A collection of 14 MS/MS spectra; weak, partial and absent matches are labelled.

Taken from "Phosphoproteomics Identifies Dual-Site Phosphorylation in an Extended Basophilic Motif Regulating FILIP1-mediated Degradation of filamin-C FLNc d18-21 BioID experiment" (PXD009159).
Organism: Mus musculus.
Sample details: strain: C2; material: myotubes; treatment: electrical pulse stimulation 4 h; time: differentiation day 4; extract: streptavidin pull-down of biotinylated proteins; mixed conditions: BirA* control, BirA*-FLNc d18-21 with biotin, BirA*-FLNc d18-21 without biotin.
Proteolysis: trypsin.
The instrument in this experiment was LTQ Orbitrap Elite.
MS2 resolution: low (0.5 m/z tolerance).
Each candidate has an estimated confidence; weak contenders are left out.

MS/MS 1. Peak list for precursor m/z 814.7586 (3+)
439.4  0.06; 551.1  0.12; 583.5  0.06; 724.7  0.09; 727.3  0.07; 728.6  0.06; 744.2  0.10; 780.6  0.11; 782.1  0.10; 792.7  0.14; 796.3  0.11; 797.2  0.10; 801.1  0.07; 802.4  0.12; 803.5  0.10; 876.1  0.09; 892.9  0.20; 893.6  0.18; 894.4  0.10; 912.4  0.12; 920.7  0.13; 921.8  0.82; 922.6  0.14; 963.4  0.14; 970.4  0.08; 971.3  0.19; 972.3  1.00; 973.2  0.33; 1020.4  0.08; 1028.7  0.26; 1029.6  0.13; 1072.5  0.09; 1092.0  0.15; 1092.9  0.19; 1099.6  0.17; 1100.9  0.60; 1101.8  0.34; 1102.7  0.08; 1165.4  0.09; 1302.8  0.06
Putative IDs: {"IEGSITGPSVEIGTPDVDVHGLGGK[+8.0142]": 0.90}
PTMs: a heavy SILAC label on K25 | Backbone bonds with an ion: 9 of 24 | Neutral mass: 2441.254 Da
Peak assignments:
439.4  0.06 y5; 551.1  0.12 ?; 583.5  0.06 ?; 724.7  0.09 ?; 727.3  0.07 a8; 728.6  0.06 ?; 744.2  0.10 ?; 780.6  0.11 ?; 782.1  0.10 ?; 792.7  0.14 ?; 796.3  0.11 ?; 797.2  0.10 ?; 801.1  0.07 y16++; 802.4  0.12 ?; 803.5  0.10 ?; 876.1  0.09 ?; 892.9  0.20 y18++; 893.6  0.18 ?; 894.4  0.10 ?; 912.4  0.12 ?; 920.7  0.13 ?; 921.8  0.82 y19++; 922.6  0.14 ?; 963.4  0.14 ?; 970.4  0.08 ?; 971.3  0.19 ?; 972.3  1.00 y20++; 973.2  0.33 ?; 1020.4  0.08 ?; 1028.7  0.26 y21++; 1029.6  0.13 ?; 1072.5  0.09 y22++; 1092.0  0.15 ?; 1092.9  0.19 ?; 1099.6  0.17 ?; 1100.9  0.60 y23++; 1101.8  0.34 ?; 1102.7  0.08 ?; 1165.4  0.09 y24++; 1302.8  0.06 ?

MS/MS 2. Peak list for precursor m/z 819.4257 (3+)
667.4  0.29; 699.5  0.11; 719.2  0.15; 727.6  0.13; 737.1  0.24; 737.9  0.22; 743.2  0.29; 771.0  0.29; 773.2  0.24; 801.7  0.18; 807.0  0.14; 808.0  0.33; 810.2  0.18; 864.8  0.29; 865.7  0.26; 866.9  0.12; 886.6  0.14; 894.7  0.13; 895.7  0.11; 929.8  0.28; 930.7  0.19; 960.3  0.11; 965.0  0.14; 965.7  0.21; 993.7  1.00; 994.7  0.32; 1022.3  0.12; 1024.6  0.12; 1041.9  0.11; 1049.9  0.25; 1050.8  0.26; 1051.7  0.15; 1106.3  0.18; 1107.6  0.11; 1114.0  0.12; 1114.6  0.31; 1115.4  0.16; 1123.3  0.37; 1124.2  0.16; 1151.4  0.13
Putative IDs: {"ILSVEK[+8.0142]EDAGTYTFQVQNNVGK[+8.0142]": 0.75}
Neutral mass: 2455.255 Da
Peak assignments:
667.4  0.29 y6; 699.5  0.11 ?; 719.2  0.15 ?; 727.6  0.13 ?; 737.1  0.24 ?; 737.9  0.22 ?; 743.2  0.29 ?; 771.0  0.29 ?; 773.2  0.24 ?; 801.7  0.18 ?; 807.0  0.14 ?; 808.0  0.33 ?; 810.2  0.18 ?; 864.8  0.29 ?; 865.7  0.26 ?; 866.9  0.12 ?; 886.6  0.14 ?; 894.7  0.13 y8; 895.7  0.11 ?; 929.8  0.28 ?; 930.7  0.19 ?; 960.3  0.11 ?; 965.0  0.14 ?; 965.7  0.21 ?; 993.7  1.00 b9; 994.7  0.32 b9 isotope; 1022.3  0.12 ?; 1024.6  0.12 ?; 1041.9  0.11 y9; 1049.9  0.25 ?; 1050.8  0.26 b10; 1051.7  0.15 b10 isotope; 1106.3  0.18 ?; 1107.6  0.11 ?; 1114.0  0.12 ?; 1114.6  0.31 ?; 1115.4  0.16 ?; 1123.3  0.37 b20++; 1124.2  0.16 ?; 1151.4  0.13 ?

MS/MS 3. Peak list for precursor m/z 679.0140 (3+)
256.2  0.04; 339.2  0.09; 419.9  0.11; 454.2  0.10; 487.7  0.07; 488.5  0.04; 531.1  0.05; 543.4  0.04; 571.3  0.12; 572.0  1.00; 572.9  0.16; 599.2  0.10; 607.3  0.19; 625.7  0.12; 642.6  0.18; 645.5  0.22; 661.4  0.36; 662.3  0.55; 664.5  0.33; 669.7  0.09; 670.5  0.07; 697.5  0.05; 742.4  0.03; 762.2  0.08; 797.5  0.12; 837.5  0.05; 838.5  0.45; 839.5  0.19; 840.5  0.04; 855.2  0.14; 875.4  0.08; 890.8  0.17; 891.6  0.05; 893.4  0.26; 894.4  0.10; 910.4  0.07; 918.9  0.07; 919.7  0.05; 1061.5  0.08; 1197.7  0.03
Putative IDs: {"TPQDAEK[+8.0142]DPAK[+8.0142]PEQVEAR[+10.0083]": 0.99}
PTMs: a heavy SILAC label on K7, a heavy SILAC label on K11 and a heavy SILAC label on R18 | Backbone bonds with an ion: 10 of 17 | Neutral mass: 2034.020 Da
Peak assignments:
256.2  0.04 y2; 339.2  0.09 ?; 419.9  0.11 y7++ or y11+++; 454.2  0.10 ?; 487.7  0.07 ?; 488.5  0.04 ?; 531.1  0.05 b10++; 543.4  0.04 ?; 571.3  0.12 ?; 572.0  1.00 y10++; 572.9  0.16 ?; 599.2  0.10 b11++; 607.3  0.19 ?; 625.7  0.12 ?; 642.6  0.18 ?; 645.5  0.22 y17+++; 661.4  0.36 ?; 662.3  0.55 ?; 664.5  0.33 ?; 669.7  0.09 ?; 670.5  0.07 ?; 697.5  0.05 y12++; 742.4  0.03 ?; 762.2  0.08 y13++; 797.5  0.12 y14++; 837.5  0.05 ?; 838.5  0.45 y7; 839.5  0.19 y7 isotope; 840.5  0.04 ?; 855.2  0.14 y15++; 875.4  0.08 b8-H2O; 890.8  0.17 b16++; 891.6  0.05 ?; 893.4  0.26 b8; 894.4  0.10 b8 isotope; 910.4  0.07 ?; 918.9  0.07 y16++; 919.7  0.05 ?; 1061.5  0.08 b10; 1197.7  0.03 b11

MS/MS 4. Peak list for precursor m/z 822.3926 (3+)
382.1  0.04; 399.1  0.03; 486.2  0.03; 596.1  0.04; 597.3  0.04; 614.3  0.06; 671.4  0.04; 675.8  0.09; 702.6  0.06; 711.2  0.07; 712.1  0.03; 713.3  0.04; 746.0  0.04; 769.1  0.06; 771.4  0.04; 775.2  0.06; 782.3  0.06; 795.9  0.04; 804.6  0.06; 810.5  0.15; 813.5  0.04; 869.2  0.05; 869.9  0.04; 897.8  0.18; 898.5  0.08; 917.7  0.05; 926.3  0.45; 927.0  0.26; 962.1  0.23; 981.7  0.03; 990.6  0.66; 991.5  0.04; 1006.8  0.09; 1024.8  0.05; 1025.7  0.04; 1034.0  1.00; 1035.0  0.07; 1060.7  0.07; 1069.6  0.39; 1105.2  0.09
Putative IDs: {"AANAASGAGGSSAAAGSR[+10.0083]PGDGGSLGSGAR[+10.0083]": 0.90}
PTMs: a heavy SILAC label on R18 and a heavy SILAC label on R30 | Backbone bonds with an ion: 9 of 29 | Neutral mass: 2464.156 Da
Peak assignments:
382.1  0.04 ?; 399.1  0.03 b5; 486.2  0.03 b6; 596.1  0.04 ?; 597.3  0.04 ?; 614.3  0.06 b8; 671.4  0.04 b9; 675.8  0.09 y15++; 702.6  0.06 ?; 711.2  0.07 ?; 712.1  0.03 ?; 713.3  0.04 ?; 746.0  0.04 ?; 769.1  0.06 ?; 771.4  0.04 y9; 775.2  0.06 ?; 782.3  0.06 ?; 795.9  0.04 ?; 804.6  0.06 ?; 810.5  0.15 ?; 813.5  0.04 ?; 869.2  0.05 ?; 869.9  0.04 ?; 897.8  0.18 y21++; 898.5  0.08 ?; 917.7  0.05 ?; 926.3  0.45 y22++; 927.0  0.26 ?; 962.1  0.23 y23++; 981.7  0.03 ?; 990.6  0.66 y24++; 991.5  0.04 ?; 1006.8  0.09 ?; 1024.8  0.05 ?; 1025.7  0.04 ?; 1034.0  1.00 y25++; 1035.0  0.07 ?; 1060.7  0.07 ?; 1069.6  0.39 y26++; 1105.2  0.09 y27++

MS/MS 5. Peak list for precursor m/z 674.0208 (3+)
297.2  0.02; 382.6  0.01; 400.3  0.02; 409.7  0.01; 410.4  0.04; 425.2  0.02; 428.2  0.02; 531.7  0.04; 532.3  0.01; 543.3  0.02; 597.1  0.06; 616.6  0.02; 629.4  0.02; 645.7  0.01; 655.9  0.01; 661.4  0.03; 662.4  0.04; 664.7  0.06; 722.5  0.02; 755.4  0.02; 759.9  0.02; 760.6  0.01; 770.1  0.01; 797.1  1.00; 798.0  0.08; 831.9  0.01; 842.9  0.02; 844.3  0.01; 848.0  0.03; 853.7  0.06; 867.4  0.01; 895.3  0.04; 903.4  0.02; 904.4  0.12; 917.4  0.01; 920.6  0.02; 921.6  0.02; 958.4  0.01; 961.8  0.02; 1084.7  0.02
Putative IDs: {"VNTIPGFDGVVK[+8.0142]DADEAVR[+10.0083]": 0.90}
PTMs: a heavy SILAC label on K12 and a heavy SILAC label on R19 | Backbone bonds with an ion: 3 of 18 | Neutral mass: 2019.041 Da
Peak assignments:
297.2  0.02 ?; 382.6  0.01 ?; 400.3  0.02 ?; 409.7  0.01 ?; 410.4  0.04 b4-H2O; 425.2  0.02 ?; 428.2  0.02 ?; 531.7  0.04 y15+++; 532.3  0.01 ?; 543.3  0.02 ?; 597.1  0.06 ?; 616.6  0.02 ?; 629.4  0.02 ?; 645.7  0.01 ?; 655.9  0.01 ?; 661.4  0.03 ?; 662.4  0.04 ?; 664.7  0.06 ?; 722.5  0.02 ?; 755.4  0.02 ?; 759.9  0.02 b15-H2O++; 760.6  0.01 ?; 770.1  0.01 ?; 797.1  1.00 y15++; 798.0  0.08 ?; 831.9  0.01 ?; 842.9  0.02 ?; 844.3  0.01 ?; 848.0  0.03 ?; 853.7  0.06 y16++; 867.4  0.01 ?; 895.3  0.04 ?; 903.4  0.02 y8-H2O; 904.4  0.12 y17++ or y8-NH3; 917.4  0.01 ?; 920.6  0.02 ?; 921.6  0.02 y8; 958.4  0.01 ?; 961.8  0.02 ?; 1084.7  0.02 ?

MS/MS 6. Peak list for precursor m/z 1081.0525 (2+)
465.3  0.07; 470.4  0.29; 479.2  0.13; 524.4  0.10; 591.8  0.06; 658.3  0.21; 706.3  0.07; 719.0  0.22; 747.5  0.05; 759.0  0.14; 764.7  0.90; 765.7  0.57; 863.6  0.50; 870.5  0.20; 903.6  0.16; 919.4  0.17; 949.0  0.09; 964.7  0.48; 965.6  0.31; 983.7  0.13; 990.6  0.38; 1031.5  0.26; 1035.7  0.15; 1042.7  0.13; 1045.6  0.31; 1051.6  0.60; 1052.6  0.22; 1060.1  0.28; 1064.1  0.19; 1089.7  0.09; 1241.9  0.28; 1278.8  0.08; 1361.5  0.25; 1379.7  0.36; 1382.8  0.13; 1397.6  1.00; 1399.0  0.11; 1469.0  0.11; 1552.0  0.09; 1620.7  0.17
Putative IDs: {"VMDFVTDLEFTVPDLVQGK[+8.0142]": 0.90}
PTMs: a heavy SILAC label on K19 | Backbone bonds with an ion: 5 of 18 | Neutral mass: 2160.090 Da
Peak assignments:
465.3  0.07 a4; 470.4  0.29 ?; 479.2  0.13 ?; 524.4  0.10 ?; 591.8  0.06 ?; 658.3  0.21 ?; 706.3  0.07 ?; 719.0  0.22 ?; 747.5  0.05 y7-NH3; 759.0  0.14 ?; 764.7  0.90 y7; 765.7  0.57 y7 isotope; 863.6  0.50 y8; 870.5  0.20 ?; 903.6  0.16 b8-H2O; 919.4  0.17 ?; 949.0  0.09 ?; 964.7  0.48 y9; 965.6  0.31 y9 isotope; 983.7  0.13 ?; 990.6  0.38 ?; 1031.5  0.26 y18++; 1035.7  0.15 ?; 1042.7  0.13 ?; 1045.6  0.31 ?; 1051.6  0.60 ?; 1052.6  0.22 ?; 1060.1  0.28 ?; 1064.1  0.19 ?; 1089.7  0.09 ?; 1241.9  0.28 ?; 1278.8  0.08 ?; 1361.5  0.25 ?; 1379.7  0.36 b12-H2O; 1382.8  0.13 ?; 1397.6  1.00 b12; 1399.0  0.11 ?; 1469.0  0.11 y13; 1552.0  0.09 y14-H2O; 1620.7  0.17 ?

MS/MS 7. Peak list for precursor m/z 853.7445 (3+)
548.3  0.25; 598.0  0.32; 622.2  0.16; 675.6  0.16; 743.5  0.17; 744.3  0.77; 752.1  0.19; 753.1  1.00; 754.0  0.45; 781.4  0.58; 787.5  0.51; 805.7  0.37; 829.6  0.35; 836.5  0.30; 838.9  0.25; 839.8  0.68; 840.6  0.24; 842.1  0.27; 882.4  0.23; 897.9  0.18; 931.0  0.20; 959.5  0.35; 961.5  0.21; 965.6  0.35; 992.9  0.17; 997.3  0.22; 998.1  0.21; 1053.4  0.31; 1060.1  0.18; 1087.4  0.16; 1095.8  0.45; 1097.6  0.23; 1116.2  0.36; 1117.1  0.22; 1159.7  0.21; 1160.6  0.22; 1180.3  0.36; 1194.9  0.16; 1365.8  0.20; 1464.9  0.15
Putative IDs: {"SLEGENHDPLSSVVK[+8.0142]EEQMAESK[+8.0142]": 0.90}
PTMs: a heavy SILAC label on K15 and a heavy SILAC label on K23 | Backbone bonds with an ion: 9 of 22 | Neutral mass: 2558.212 Da
Peak assignments:
548.3  0.25 y9++; 598.0  0.32 y10++; 622.2  0.16 ?; 675.6  0.16 ?; 743.5  0.17 ?; 744.3  0.77 y20+++; 752.1  0.19 ?; 753.1  1.00 ?; 754.0  0.45 ?; 781.4  0.58 ?; 787.5  0.51 y21+++; 805.7  0.37 ?; 829.6  0.35 ?; 836.5  0.30 ?; 838.9  0.25 ?; 839.8  0.68 y15++; 840.6  0.24 ?; 842.1  0.27 ?; 882.4  0.23 b8; 897.9  0.18 ?; 931.0  0.20 ?; 959.5  0.35 y8; 961.5  0.21 b9-H2O; 965.6  0.35 y17++; 992.9  0.17 ?; 997.3  0.22 ?; 998.1  0.21 ?; 1053.4  0.31 ?; 1060.1  0.18 ?; 1087.4  0.16 y19++; 1095.8  0.45 ?; 1097.6  0.23 ?; 1116.2  0.36 ?; 1117.1  0.22 ?; 1159.7  0.21 b21++; 1160.6  0.22 ?; 1180.3  0.36 y21++; 1194.9  0.16 y10 or b22-NH3++; 1365.8  0.20 b13; 1464.9  0.15 b14

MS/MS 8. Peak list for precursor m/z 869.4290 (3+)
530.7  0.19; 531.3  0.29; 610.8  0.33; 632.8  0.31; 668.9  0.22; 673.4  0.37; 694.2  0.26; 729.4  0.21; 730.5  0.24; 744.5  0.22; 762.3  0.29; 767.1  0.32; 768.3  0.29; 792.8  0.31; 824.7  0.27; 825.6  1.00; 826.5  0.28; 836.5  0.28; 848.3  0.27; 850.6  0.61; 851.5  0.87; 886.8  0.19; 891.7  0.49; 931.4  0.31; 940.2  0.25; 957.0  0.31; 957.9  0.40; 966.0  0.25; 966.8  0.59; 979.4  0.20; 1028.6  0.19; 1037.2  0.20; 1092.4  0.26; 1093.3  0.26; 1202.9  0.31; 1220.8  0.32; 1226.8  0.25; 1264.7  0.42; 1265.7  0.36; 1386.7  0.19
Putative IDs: {"VR[+10.0083]AEPTPSPQFPFADMPPPDTYK[+8.0142]": 0.80}
Neutral mass: 2605.265 Da
Peak assignments:
530.7  0.19 ?; 531.3  0.29 ?; 610.8  0.33 b11++; 632.8  0.31 ?; 668.9  0.22 ?; 673.4  0.37 ?; 694.2  0.26 y12++; 729.4  0.21 ?; 730.5  0.24 ?; 744.5  0.22 b7-NH3; 762.3  0.29 ?; 767.1  0.32 ?; 768.3  0.29 ?; 792.8  0.31 ?; 824.7  0.27 ?; 825.6  1.00 y7; 826.5  0.28 y7 isotope; 836.5  0.28 ?; 848.3  0.27 b8; 850.6  0.61 ?; 851.5  0.87 ?; 886.8  0.19 ?; 891.7  0.49 b16++; 931.4  0.31 ?; 940.2  0.25 b17++; 957.0  0.31 ?; 957.9  0.40 ?; 966.0  0.25 ?; 966.8  0.59 ?; 979.4  0.20 ?; 1028.6  0.19 ?; 1037.2  0.20 b19++; 1092.4  0.26 ?; 1093.3  0.26 ?; 1202.9  0.31 ?; 1220.8  0.32 b11; 1226.8  0.25 b22++; 1264.7  0.42 ?; 1265.7  0.36 ?; 1386.7  0.19 y12

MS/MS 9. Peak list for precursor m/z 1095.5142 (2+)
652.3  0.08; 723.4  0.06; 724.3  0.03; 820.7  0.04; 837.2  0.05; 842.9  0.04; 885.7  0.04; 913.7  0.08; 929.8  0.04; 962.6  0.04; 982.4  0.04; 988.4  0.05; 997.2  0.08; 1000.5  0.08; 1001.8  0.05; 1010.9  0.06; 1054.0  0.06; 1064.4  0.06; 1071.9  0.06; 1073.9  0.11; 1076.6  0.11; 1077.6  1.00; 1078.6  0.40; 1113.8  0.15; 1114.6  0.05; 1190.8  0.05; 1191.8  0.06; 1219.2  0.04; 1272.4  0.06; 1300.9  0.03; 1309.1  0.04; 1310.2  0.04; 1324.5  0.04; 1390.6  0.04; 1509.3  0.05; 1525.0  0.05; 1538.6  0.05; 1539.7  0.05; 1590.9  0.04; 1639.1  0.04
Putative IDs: {"DGEAEVAQEAIPQEAPTDGPR[+10.0083]": 0.90}
PTMs: a heavy SILAC label on R21 | Backbone bonds with an ion: 5 of 20 | Neutral mass: 2189.014 Da
Peak assignments:
652.3  0.08 y6; 723.4  0.06 y7; 724.3  0.03 y7 isotope; 820.7  0.04 ?; 837.2  0.05 ?; 842.9  0.04 ?; 885.7  0.04 ?; 913.7  0.08 ?; 929.8  0.04 ?; 962.6  0.04 y9-H2O; 982.4  0.04 b10-H2O; 988.4  0.05 ?; 997.2  0.08 ?; 1000.5  0.08 b10; 1001.8  0.05 ?; 1010.9  0.06 ?; 1054.0  0.06 ?; 1064.4  0.06 ?; 1071.9  0.06 ?; 1073.9  0.11 ?; 1076.6  0.11 ?; 1077.6  1.00 y10; 1078.6  0.40 y10 isotope; 1113.8  0.15 b11; 1114.6  0.05 ?; 1190.8  0.05 y11; 1191.8  0.06 ?; 1219.2  0.04 ?; 1272.4  0.06 ?; 1300.9  0.03 ?; 1309.1  0.04 ?; 1310.2  0.04 ?; 1324.5  0.04 ?; 1390.6  0.04 y13; 1509.3  0.05 ?; 1525.0  0.05 ?; 1538.6  0.05 b15; 1539.7  0.05 b15 isotope; 1590.9  0.04 ?; 1639.1  0.04 ?

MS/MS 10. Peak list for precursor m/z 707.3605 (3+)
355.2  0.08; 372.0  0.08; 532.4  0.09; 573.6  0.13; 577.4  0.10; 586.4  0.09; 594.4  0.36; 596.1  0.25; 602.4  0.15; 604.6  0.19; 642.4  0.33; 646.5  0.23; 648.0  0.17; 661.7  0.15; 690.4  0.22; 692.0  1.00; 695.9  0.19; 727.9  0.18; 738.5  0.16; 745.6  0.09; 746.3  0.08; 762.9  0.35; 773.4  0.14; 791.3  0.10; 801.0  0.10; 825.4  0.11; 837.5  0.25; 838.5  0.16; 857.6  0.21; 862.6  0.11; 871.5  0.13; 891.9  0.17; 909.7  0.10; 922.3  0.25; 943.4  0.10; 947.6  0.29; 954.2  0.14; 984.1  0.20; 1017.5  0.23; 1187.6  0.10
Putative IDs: {"STDHPK[+8.0142]YSDMIVAAIQAEK[+8.0142]": 0.60}
Neutral mass: 2119.060 Da
Peak assignments:
355.2  0.08 y3; 372.0  0.08 ?; 532.4  0.09 ?; 573.6  0.13 ?; 577.4  0.10 ?; 586.4  0.09 ?; 594.4  0.36 ?; 596.1  0.25 ?; 602.4  0.15 ?; 604.6  0.19 ?; 642.4  0.33 y12++ or b11++; 646.5  0.23 ?; 648.0  0.17 ?; 661.7  0.15 ?; 690.4  0.22 ?; 692.0  1.00 b12++; 695.9  0.19 ?; 727.9  0.18 ?; 738.5  0.16 y7; 745.6  0.09 ?; 746.3  0.08 ?; 762.9  0.35 b14++; 773.4  0.14 ?; 791.3  0.10 ?; 801.0  0.10 ?; 825.4  0.11 ?; 837.5  0.25 y8 or b7; 838.5  0.16 ?; 857.6  0.21 ?; 862.6  0.11 ?; 871.5  0.13 ?; 891.9  0.17 ?; 909.7  0.10 ?; 922.3  0.25 ?; 943.4  0.10 ?; 947.6  0.29 ?; 954.2  0.14 ?; 984.1  0.20 ?; 1017.5  0.23 y18++; 1187.6  0.10 ?

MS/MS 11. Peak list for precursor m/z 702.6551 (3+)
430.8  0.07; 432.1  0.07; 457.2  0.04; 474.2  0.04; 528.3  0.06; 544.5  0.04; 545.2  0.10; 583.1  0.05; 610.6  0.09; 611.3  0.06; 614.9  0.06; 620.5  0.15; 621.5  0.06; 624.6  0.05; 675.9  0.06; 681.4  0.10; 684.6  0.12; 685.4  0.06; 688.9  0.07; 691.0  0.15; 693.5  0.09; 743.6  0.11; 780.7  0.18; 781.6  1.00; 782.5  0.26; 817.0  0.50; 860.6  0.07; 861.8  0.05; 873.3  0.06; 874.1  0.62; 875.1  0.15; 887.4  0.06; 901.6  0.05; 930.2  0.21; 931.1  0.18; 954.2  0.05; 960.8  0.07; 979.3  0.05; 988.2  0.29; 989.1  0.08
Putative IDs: {"MDINAPDM[+15.9949]DVQGPDWHLK[+8.0142]": 0.85}
PTMs: oxidation on M8 and a heavy SILAC label on K18 | Backbone bonds with an ion: 6 of 17 | Neutral mass: 2104.943 Da
Peak assignments:
430.8  0.07 y7++; 432.1  0.07 ?; 457.2  0.04 b4-NH3; 474.2  0.04 b4; 528.3  0.06 ?; 544.5  0.04 y9++; 545.2  0.10 b5; 583.1  0.05 ?; 610.6  0.09 ?; 611.3  0.06 ?; 614.9  0.06 ?; 620.5  0.15 ?; 621.5  0.06 ?; 624.6  0.05 ?; 675.9  0.06 ?; 681.4  0.10 ?; 684.6  0.12 ?; 685.4  0.06 ?; 688.9  0.07 ?; 691.0  0.15 ?; 693.5  0.09 ?; 743.6  0.11 ?; 780.7  0.18 ?; 781.6  1.00 y13++; 782.5  0.26 ?; 817.0  0.50 y14++; 860.6  0.07 y7; 861.8  0.05 ?; 873.3  0.06 ?; 874.1  0.62 y15++; 875.1  0.15 ?; 887.4  0.06 ?; 901.6  0.05 ?; 930.2  0.21 y16++; 931.1  0.18 ?; 954.2  0.05 ?; 960.8  0.07 ?; 979.3  0.05 ?; 988.2  0.29 y17++ or y8; 989.1  0.08 ?

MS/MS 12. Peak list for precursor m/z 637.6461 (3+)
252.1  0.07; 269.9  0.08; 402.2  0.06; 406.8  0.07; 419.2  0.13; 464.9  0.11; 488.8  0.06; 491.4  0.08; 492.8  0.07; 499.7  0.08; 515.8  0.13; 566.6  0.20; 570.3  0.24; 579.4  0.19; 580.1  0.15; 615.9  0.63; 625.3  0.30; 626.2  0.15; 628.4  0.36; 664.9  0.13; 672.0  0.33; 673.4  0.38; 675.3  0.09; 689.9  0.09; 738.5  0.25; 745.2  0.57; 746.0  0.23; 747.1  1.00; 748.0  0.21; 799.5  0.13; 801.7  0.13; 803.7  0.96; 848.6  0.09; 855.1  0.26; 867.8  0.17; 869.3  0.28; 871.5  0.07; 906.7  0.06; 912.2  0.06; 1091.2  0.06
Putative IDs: {"SSMLFDTMQHHLALNR[+10.0083]": 0.90}
PTMs: a heavy SILAC label on R16 | Backbone bonds with an ion: 6 of 15 | Neutral mass: 1909.916 Da
Peak assignments:
252.1  0.07 ?; 269.9  0.08 ?; 402.2  0.06 b4-NH3; 406.8  0.07 ?; 419.2  0.13 b4; 464.9  0.11 ?; 488.8  0.06 ?; 491.4  0.08 ?; 492.8  0.07 ?; 499.7  0.08 y8++; 515.8  0.13 ?; 566.6  0.20 ?; 570.3  0.24 ?; 579.4  0.19 y5-NH3; 580.1  0.15 ?; 615.9  0.63 y10++; 625.3  0.30 ?; 626.2  0.15 ?; 628.4  0.36 ?; 664.9  0.13 ?; 672.0  0.33 ?; 673.4  0.38 y11++; 675.3  0.09 ?; 689.9  0.09 ?; 738.5  0.25 ?; 745.2  0.57 ?; 746.0  0.23 ?; 747.1  1.00 y12++; 748.0  0.21 ?; 799.5  0.13 ?; 801.7  0.13 ?; 803.7  0.96 y13++; 848.6  0.09 ?; 855.1  0.26 b15-H2O++; 867.8  0.17 ?; 869.3  0.28 y14++; 871.5  0.07 ?; 906.7  0.06 ?; 912.2  0.06 ?; 1091.2  0.06 ?

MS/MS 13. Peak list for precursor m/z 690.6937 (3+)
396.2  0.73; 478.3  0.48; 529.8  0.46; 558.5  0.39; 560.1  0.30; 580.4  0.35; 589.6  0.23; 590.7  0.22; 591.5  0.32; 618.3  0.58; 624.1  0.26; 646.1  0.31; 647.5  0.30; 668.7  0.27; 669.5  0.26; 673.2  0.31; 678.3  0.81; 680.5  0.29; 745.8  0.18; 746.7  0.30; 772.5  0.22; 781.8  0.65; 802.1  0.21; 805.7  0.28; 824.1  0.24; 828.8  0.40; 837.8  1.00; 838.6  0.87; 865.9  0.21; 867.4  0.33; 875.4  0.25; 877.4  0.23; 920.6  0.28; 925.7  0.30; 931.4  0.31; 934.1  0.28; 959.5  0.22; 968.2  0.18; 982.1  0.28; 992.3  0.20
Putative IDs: {"HK[+8.0142]EILGDEQGPFMAIPSGK[+8.0142]": 0.80}
Neutral mass: 2069.059 Da
Peak assignments:
396.2  0.73 y4; 478.3  0.48 y9++; 529.8  0.46 b9++; 558.5  0.39 b10++; 560.1  0.30 ?; 580.4  0.35 y6; 589.6  0.23 ?; 590.7  0.22 ?; 591.5  0.32 b16+++; 618.3  0.58 ?; 624.1  0.26 ?; 646.1  0.31 ?; 647.5  0.30 ?; 668.7  0.27 ?; 669.5  0.26 ?; 673.2  0.31 ?; 678.3  0.81 ?; 680.5  0.29 b12++; 745.8  0.18 b13++; 746.7  0.30 ?; 772.5  0.22 b14-H2O++; 781.8  0.65 b14++; 802.1  0.21 ?; 805.7  0.28 ?; 824.1  0.24 ?; 828.8  0.40 ?; 837.8  1.00 b15++; 838.6  0.87 ?; 865.9  0.21 ?; 867.4  0.33 ?; 875.4  0.25 ?; 877.4  0.23 ?; 920.6  0.28 ?; 925.7  0.30 ?; 931.4  0.31 ?; 934.1  0.28 ?; 959.5  0.22 ?; 968.2  0.18 ?; 982.1  0.28 ?; 992.3  0.20 ?

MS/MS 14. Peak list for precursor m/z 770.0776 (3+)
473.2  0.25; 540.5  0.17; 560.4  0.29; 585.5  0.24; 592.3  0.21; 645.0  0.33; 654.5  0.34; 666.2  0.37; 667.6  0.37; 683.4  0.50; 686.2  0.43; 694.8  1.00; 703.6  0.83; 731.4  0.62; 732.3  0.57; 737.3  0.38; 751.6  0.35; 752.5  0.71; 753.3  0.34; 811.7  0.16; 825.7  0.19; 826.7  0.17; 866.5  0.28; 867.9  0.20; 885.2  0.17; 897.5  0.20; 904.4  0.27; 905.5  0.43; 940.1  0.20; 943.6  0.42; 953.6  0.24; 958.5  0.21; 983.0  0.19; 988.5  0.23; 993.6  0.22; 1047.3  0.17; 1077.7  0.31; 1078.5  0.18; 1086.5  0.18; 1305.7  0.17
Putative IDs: {"DAHR[+10.0083]PGWLPVSESVTR[+10.0083]PTFK[+8.0142]": 0.80}
Neutral mass: 2307.211 Da
Peak assignments:
473.2  0.25 b4-NH3; 540.5  0.17 ?; 560.4  0.29 ?; 585.5  0.24 y10++; 592.3  0.21 ?; 645.0  0.33 ?; 654.5  0.34 ?; 666.2  0.37 y5; 667.6  0.37 ?; 683.4  0.50 y12++; 686.2  0.43 ?; 694.8  1.00 ?; 703.6  0.83 ?; 731.4  0.62 ?; 732.3  0.57 ?; 737.3  0.38 ?; 751.6  0.35 ?; 752.5  0.71 ?; 753.3  0.34 ?; 811.7  0.16 ?; 825.7  0.19 ?; 826.7  0.17 ?; 866.5  0.28 y7; 867.9  0.20 ?; 885.2  0.17 ?; 897.5  0.20 ?; 904.4  0.27 ?; 905.5  0.43 ?; 940.1  0.20 ?; 943.6  0.42 b8; 953.6  0.24 y8; 958.5  0.21 ?; 983.0  0.19 ?; 988.5  0.23 ?; 993.6  0.22 ?; 1047.3  0.17 ?; 1077.7  0.31 b19++; 1078.5  0.18 ?; 1086.5  0.18 ?; 1305.7  0.17 ?